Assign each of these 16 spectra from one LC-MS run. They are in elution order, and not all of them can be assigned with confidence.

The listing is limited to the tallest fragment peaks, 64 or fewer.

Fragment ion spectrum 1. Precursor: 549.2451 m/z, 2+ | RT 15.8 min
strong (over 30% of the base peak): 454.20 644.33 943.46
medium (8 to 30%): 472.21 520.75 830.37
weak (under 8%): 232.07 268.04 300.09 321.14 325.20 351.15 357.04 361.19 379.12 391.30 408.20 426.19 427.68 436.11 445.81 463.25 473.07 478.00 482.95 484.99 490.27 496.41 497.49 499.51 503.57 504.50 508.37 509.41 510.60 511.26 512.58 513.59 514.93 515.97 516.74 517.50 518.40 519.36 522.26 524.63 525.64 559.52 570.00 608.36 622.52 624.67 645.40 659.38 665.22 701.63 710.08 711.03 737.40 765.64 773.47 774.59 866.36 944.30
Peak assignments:
232.07 → y2 +GR
361.19 → y3 +E
644.33 → y6 +PGE
773.47 → y7 +E
830.37 → y8 +G
943.46 → y9 +P(+15.99)
520.75 → y10++ +P
268.04 → b3 +GPP(+15.99)
325.20 → b4 +G
454.20 → b5 +E
866.36 → b9
436.11 → b5-H2O
426.19 → a5
472.21 → y4-H2O or y9++
645.40 → y6 iso1
774.59 → y7 iso1
944.30 → y9 iso1
Shortlist:
1) GPP(+15.99)GEPGEEGR - 0.75

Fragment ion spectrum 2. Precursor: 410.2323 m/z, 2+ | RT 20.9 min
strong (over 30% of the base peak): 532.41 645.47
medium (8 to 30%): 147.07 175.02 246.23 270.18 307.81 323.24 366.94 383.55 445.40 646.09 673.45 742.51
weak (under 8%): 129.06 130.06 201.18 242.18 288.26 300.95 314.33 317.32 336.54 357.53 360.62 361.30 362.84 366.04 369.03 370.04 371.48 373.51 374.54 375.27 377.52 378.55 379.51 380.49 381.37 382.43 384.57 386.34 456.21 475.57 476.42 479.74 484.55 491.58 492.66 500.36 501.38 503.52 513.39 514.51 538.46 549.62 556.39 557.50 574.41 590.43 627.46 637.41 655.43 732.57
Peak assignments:
246.23 → y2 +VK
317.32 → y3 +A
445.40 → y4 +Q
532.41 → y5 +S
645.47 → y6 +L
323.24 → y6++
732.57 → y7 +S
366.94 → y7++
175.02 → b2 +SS
288.26 → b3 +L
375.27 → b4 +S
574.41 → b6 +QA
673.45 → b7 +V
627.46 → y6-H2O
270.18 → b3-H2O
556.39 → b6-H2O
655.43 → b7-H2O
147.07 → a2 or y1
Shortlist:
1) SSLSQAVK - 0.99
Mods: none; Error: +0.3 ppm; Termini: one end was not made by the enzyme

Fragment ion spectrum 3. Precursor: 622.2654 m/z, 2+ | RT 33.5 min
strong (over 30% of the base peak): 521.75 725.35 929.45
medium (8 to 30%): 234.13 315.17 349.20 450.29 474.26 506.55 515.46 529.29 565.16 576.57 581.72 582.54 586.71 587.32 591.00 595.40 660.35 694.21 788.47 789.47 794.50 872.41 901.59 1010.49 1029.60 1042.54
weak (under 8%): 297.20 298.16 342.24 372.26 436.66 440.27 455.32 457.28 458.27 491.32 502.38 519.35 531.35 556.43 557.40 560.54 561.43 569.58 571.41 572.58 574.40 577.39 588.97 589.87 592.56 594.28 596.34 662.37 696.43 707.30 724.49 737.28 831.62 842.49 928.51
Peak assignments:
234.13 → y2 +SK
349.20 → y3 +N(+0.98)
450.29 → y4 +T
725.35 → y6 +C(+57.02)D
872.41 → y7 +F
929.45 → y8 +G
1042.54 → y9 +L
521.75 → y9++
315.17 → b3 +NSL
372.26 → b4 +G
519.35 → b5 +F
794.50 → b7 +C(+57.02)D
1010.49 → b9 +TN(+0.98)
707.30 → y6-H2O
297.20 → b3-H2O
502.38 → b5-NH3
662.37 → b6-NH3
491.32 → a5
565.16 → y5 or y10++
Shortlist:
1) NSLGFC(+57.02)DTN(+0.98)SK - 0.98
Mods: carbamidomethylation on C6 and deamidation on N9; Error: -1.9 ppm

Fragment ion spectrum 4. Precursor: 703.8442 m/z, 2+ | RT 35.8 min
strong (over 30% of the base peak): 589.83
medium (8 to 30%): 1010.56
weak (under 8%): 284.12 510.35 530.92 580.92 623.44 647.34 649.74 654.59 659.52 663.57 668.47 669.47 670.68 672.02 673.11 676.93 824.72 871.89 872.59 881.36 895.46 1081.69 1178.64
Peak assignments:
510.35 → y4
623.44 → y5 +I
895.46 → y8 +GNT
1010.56 → y9 +N(+0.98)
1081.69 → y10 +A
1178.64 → y11 +P
589.83 → y11++
647.34 → y12++ +D
580.92 → y11-H2O++
Shortlist:
1) IDPAN(+0.98)GNTIYAEK - 0.95
Mods: deamidation on N5; Error: +0.9 ppm

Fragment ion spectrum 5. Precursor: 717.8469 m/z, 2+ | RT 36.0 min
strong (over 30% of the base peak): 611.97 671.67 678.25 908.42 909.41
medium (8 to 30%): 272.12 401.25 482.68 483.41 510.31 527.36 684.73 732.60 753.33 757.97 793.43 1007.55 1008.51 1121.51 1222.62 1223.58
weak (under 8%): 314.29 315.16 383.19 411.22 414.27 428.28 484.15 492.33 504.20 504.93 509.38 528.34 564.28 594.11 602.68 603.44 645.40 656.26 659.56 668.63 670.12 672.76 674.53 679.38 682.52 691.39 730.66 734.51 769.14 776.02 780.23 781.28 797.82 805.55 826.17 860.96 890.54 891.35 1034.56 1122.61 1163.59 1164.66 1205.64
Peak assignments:
272.12 → y2 +PR
401.25 → y3 +E
564.28 → y4 +Y
678.25 → y5 +N
793.43 → y6 +D
908.42 → y7 +N(+0.98)
1007.55 → y8 +V
1121.51 → y9 +N
1222.62 → y10 +T
611.97 → y10++
314.29 → b3 +VIT
428.28 → b4 +N
527.36 → b5 +V
1034.56 → b9
1163.59 → b10 +E
383.19 → y3-H2O
891.35 → y7-NH3
1205.64 → y10-NH3
411.22 → b4-NH3
509.38 → b5-H2O
510.31 → b5-NH3
528.34 → b5 iso1
679.38 → y5 iso1
909.41 → y7 iso1
1008.51 → y8 iso1
1122.61 → y9 iso1
1164.66 → b10 iso1
1223.58 → y10 iso1
Shortlist:
1) VITNVN(+0.98)DNYEPR - 0.90
2) VITNVNDN(+0.98)YEPR - 0.05
Mods: deamidation on N6; Error: +0.4 ppm

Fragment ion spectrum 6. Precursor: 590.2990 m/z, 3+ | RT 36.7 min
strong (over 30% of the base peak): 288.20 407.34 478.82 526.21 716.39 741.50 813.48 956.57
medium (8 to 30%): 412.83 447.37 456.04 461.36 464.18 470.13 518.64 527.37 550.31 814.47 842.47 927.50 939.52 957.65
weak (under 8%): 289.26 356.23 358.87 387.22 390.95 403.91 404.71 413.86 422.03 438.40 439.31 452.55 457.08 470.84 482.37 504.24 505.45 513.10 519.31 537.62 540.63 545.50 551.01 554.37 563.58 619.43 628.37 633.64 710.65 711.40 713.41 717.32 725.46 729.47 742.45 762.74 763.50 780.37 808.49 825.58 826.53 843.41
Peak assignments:
288.20 → y2 +IR
504.24 → y4 +TD
619.43 → y5 +D
716.39 → y6 +P
813.48 → y7 +P
407.34 → y7++
927.50 → y8 +N
464.18 → y8++
628.37 → b5
729.47 → b6 +T
842.47 → b7 +L
956.57 → b8 +N
478.82 → b8++
741.50 → b13++
711.40 → b6-H2O
412.83 → b7-H2O++
939.52 → b8-NH3
717.32 → y6 iso1
814.47 → y7 iso1
843.41 → b7 iso1
957.65 → b8 iso1
Shortlist:
1) K(+27.99)RDEATLNPPDTDIR - 0.60
2) (+27.99)-KRDEATLNPPDTDIR - 0.20

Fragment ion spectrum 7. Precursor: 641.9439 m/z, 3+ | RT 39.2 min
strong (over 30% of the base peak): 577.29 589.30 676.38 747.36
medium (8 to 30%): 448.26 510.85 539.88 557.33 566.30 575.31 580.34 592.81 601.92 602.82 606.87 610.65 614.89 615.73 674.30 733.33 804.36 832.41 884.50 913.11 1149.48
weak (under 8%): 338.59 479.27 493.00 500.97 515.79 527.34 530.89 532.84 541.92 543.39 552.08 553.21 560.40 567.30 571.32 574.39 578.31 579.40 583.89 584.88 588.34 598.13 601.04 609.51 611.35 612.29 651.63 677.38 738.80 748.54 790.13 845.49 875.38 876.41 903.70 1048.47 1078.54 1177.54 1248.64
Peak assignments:
448.26 → y3 +C(+57.02)LR
577.29 → y4 +E
676.38 → y5 +V
747.36 → y6 +A
884.50 → y14++
913.11 → y15++ +G
588.34 → b5
832.41 → b7 +ED
1048.47 → b9 +S(+27.99)T
1177.54 → b10 +E
589.30 → b10++
1248.64 → b11 +A
674.30 → b12++ +V
738.80 → b13++ +E
571.32 → b5-NH3
580.34 → b10-H2O++
1149.48 → a10
804.36 → y13++ or a7
578.31 → y4 iso1
677.38 → y5 iso1
748.54 → y6 iso1
Shortlist:
1) VGC(+57.02)DREDS(+27.99)TEAVEC(+57.02)LR - 0.50
2) VGC(+57.02)DREDST(+27.99)EAVEC(+57.02)LR - 0.40

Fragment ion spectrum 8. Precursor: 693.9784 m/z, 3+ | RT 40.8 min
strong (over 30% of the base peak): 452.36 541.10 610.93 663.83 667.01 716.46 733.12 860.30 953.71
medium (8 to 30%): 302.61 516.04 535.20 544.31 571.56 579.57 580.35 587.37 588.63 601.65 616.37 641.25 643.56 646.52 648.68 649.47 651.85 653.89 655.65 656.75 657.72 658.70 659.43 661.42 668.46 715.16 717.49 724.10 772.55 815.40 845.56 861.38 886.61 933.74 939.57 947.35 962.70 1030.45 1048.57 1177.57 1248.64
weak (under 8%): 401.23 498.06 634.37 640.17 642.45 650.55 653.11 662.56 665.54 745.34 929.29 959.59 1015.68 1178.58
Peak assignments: -
Shortlist: unknown

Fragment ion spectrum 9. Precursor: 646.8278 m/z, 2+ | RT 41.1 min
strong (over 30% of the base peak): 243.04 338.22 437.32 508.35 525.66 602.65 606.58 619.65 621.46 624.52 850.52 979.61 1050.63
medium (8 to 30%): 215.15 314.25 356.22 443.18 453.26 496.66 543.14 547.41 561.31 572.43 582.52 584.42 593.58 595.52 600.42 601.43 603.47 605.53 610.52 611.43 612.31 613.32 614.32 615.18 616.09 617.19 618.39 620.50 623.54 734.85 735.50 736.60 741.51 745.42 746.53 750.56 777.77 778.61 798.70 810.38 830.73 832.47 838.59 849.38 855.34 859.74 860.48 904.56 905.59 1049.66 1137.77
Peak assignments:
338.22 → y2 +YR
437.32 → y3 +V
508.35 → y4 +A
621.46 → y5 +L
850.52 → y7 +NN(+0.98)
979.61 → y8 +E
1050.63 → y9 +A
525.66 → y9++
243.04 → b2 +LE
314.25 → b3 +A
443.18 → b4 +E
215.15 → a2
Shortlist:
1) LEAENN(+0.98)LAVYR - 0.55
2) LEAEN(+0.98)NLAVYR - 0.40

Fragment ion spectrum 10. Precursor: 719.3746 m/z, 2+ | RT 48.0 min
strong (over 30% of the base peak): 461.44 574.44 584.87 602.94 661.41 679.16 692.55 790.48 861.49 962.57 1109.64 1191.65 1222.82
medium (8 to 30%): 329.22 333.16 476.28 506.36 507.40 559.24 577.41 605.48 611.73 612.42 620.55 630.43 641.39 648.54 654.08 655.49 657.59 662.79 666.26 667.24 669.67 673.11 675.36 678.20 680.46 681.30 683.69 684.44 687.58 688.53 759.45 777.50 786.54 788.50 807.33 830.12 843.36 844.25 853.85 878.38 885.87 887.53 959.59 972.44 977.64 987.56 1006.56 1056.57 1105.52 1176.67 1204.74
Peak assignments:
333.16 → y3 +ASR
461.44 → y4 +Q
574.44 → y5 +L
661.41 → y6 +S
790.48 → y7 +E
861.49 → y8 +A
962.57 → y9 +T
1109.64 → y10 +F
1222.82 → y11 +L
329.22 → b3 +SQL
476.28 → b4 +F
577.41 → b5 +T
648.54 → b6 +A
777.50 → b7 +E
977.64 → b9 +SL
1176.67 → b11 +QA
1204.74 → y11-H2O
630.43 → b6-H2O
759.45 → b7-H2O
959.59 → b9-H2O
Shortlist:
1) SQLFTAESLQASR - 0.90
Mods: none; Error: +6.0 ppm

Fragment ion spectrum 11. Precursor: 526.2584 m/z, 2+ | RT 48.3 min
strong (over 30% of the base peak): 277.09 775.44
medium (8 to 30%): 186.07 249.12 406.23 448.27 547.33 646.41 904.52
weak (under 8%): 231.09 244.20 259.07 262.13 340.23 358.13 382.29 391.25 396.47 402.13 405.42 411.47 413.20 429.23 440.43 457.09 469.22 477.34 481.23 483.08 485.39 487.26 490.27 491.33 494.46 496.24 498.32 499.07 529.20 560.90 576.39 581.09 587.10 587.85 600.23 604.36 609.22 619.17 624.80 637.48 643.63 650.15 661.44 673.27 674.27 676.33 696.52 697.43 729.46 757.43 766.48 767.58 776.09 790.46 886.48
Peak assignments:
262.13 → y2 +S(+27.99)K
448.27 → y3 +W
547.33 → y4 +V
646.41 → y5 +V
775.44 → y6 +E
904.52 → y7 +E
277.09 → b2 +FE
406.23 → b3 +E
604.36 → b5 +VV
790.46 → b6 +W
757.43 → y6-H2O
886.48 → y7-H2O
259.07 → b2-H2O
249.12 → a2
477.34 → a4
576.39 → a5
Shortlist:
1) FEEVVWS(+27.99)K - 0.90
Mods: formylation on S7; Error: +0.0 ppm

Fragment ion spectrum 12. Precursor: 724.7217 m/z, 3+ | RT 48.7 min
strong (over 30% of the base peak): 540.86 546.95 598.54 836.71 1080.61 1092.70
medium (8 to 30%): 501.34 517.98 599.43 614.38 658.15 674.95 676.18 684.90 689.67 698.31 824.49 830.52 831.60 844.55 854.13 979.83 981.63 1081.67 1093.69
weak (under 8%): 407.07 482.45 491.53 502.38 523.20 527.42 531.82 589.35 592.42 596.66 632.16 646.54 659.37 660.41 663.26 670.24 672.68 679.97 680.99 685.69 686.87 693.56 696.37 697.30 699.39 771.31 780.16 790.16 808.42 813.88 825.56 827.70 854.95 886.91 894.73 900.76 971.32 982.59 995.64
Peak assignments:
501.34 → y5
614.38 → y6 +L
824.49 → y8 +PL
995.64 → y11 +GGG
1092.70 → y12 +P
546.95 → y12++
693.56 → b7
981.63 → b11
1080.61 → b12 +V
540.86 → b12++
589.35 → b13++ +P
646.54 → b15++ +GG
674.95 → b16++ +G
836.71 → b19++ +PLL
502.38 → y5 iso1
825.56 → y8 iso1
982.59 → b11 iso1
1081.67 → b12 iso1
1093.69 → y12 iso1
Shortlist:
1) (+27.99)-RLSPPGGSGSGVPGGGPLLPTAGR - 0.55
2) RLS(+27.99)PPGGSGSGVPGGGPLLPTAGR - 0.20

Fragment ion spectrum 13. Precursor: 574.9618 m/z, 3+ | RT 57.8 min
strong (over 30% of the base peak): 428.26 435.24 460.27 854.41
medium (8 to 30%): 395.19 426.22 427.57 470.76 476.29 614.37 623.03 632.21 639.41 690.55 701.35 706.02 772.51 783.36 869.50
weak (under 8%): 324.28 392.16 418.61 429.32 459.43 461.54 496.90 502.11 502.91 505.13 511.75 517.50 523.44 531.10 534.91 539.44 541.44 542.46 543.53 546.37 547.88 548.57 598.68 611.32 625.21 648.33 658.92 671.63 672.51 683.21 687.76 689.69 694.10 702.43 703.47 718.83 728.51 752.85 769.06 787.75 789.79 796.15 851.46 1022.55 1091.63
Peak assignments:
428.26 → y4
614.37 → y5 +W
701.35 → y6 +S
772.51 → y7 +A
869.50 → y8 +P
435.24 → y8++
470.76 → y9++ +A
632.21 → y12++ +PPE
460.27 → b3 +(+27.99)-RFQ
783.36 → b6 +PPE
854.41 → b7 +A
427.57 → b7++
476.29 → b8++ +P
1022.55 → b9 +A
511.75 → b9++
648.33 → b11++ +SW
426.22 → y8-H2O++
639.41 → b11-H2O++
429.32 → y4 iso1
702.43 → y6 iso1
Shortlist:
1) (+27.99)-RFQPPEAPASWPGVR - 0.75

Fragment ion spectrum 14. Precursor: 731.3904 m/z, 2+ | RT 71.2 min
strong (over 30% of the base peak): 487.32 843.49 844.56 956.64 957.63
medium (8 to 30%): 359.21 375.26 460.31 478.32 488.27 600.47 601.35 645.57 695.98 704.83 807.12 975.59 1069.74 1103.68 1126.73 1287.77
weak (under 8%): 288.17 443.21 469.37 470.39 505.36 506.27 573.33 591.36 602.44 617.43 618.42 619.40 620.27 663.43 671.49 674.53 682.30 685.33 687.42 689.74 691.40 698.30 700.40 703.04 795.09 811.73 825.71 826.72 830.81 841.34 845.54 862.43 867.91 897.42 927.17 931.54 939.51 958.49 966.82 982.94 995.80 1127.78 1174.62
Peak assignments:
288.17 → y2 +LR
359.21 → y3 +A
487.32 → y4 +Q
600.47 → y5 +I
843.49 → y7 +DQ
956.64 → y8 +L
1069.74 → y9 +L
1126.73 → y10 +G
645.57 → y11++ +Y
703.04 → y12++ +N(+0.98)
506.27 → b5
619.40 → b6 +L
862.43 → b8 +DQ
975.59 → b9 +I
1103.68 → b10 +Q
1174.62 → b11 +A
1287.77 → b12 +L
469.37 → y4-H2O
470.39 → y4-NH3
939.51 → y8-NH3
375.26 → b4-H2O
478.32 → a5
591.36 → a6
844.56 → y7 iso1
957.63 → y8 iso1
1127.78 → y10 iso1
Shortlist:
1) GN(+0.98)YGLLDQIQALR - 0.95
Mods: deamidation on N2; Error: +2.7 ppm

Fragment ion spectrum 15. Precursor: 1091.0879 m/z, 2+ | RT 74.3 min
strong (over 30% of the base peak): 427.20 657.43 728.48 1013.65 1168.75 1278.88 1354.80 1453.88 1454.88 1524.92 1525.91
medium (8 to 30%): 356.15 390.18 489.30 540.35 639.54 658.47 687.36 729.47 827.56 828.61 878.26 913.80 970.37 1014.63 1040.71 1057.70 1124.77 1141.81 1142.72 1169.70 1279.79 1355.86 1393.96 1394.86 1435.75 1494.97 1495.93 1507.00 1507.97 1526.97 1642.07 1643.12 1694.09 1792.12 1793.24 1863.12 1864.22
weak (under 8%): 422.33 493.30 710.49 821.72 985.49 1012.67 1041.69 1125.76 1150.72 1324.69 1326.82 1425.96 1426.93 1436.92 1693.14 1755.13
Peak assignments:
390.18 → y4
489.30 → y5 +V
657.43 → y7 +PA
728.48 → y8 +A
827.56 → y9 +V
1013.65 → y10 +W
1141.81 → y11 +Q
1278.88 → y12 +H
1393.96 → y13 +D
1494.97 → y14 +T
1642.07 → y15 +F
821.72 → y15++
1755.13 → y16 +L
878.26 → y16++
913.80 → y17++ +A
970.37 → y18++ +L
356.15 → b3 +(+27.99)-TLL
427.20 → b4 +A
540.35 → b5 +L
687.36 → b6 +F
1040.71 → b9 +TDH
1168.75 → b10 +Q
1354.80 → b11 +W
1453.88 → b12 +V
1524.92 → b13 +A
1693.14 → b15 +PA
1792.12 → b16 +V
1863.12 → b17 +A
639.54 → y7-H2O
710.49 → y8-H2O
1124.77 → y11-NH3
1150.72 → b10-H2O
1435.75 → b12-H2O
1507.00 → b13-H2O
1507.97 → b13-NH3
1012.67 → a9
1326.82 → a11
1425.96 → a12
658.47 → y7 iso1
729.47 → y8 iso1
828.61 → y9 iso1
1014.63 → y10 iso1
1041.69 → b9 iso1
1125.76 → y11-NH3 iso1
1142.72 → y11 iso1
1169.70 → b10 iso1
1279.79 → y12 iso1
1355.86 → b11 iso1
1394.86 → y13 iso1
1454.88 → b12 iso1
1495.93 → y14 iso1
1525.91 → b13 iso1
1643.12 → y15 iso1
1694.09 → b15 iso1
1793.24 → b16 iso1
1864.22 → b17 iso1
Shortlist:
1) (+27.99)-TLLALFTDHQWVAPAVATAK - 0.85
Mods: formylation on the N-terminus; Error: -0.8 ppm

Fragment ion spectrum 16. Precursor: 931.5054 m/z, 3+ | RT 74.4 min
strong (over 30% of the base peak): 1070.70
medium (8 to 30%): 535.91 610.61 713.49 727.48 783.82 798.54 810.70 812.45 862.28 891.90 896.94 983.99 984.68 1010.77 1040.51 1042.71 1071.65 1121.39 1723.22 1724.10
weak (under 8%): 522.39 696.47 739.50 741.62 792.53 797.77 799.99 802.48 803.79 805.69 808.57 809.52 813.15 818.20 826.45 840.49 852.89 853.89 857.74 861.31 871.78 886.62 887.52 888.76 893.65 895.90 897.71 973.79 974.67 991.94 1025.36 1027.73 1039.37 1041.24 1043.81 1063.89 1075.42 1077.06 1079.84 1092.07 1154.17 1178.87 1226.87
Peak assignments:
610.61 → y6
739.50 → y7 +T(+27.99)
810.70 → y8 +A
973.79 → y9 +Y
1070.70 → y10 +P
535.91 → y10++
1226.87 → y12 +GV
857.74 → y16++
1040.51 → y20++
713.49 → b6
826.45 → b7 +L
1079.84 → b10 +GPV
1178.87 → b11 +V
727.48 → b13++ +QF
812.45 → b15++ +LG
1723.22 → b16 +V
862.28 → b16++
1027.73 → b19++ +PYA
696.47 → b6-NH3
809.52 → b7-NH3
803.79 → b15-H2O++
798.54 → a7
974.67 → y9 iso1
1071.65 → y10 iso1
1724.10 → b16 iso1
Shortlist:
1) ELNNEILGPVVQFLGVPYAT(+27.99)PPLGAR - 0.40

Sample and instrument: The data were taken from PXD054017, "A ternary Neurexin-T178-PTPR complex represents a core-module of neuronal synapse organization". The study's record names Mus musculus and Rattus norvegicus. The enzyme used for digestion was trypsin. Expect fragment mass errors of up to 0.5 m/z.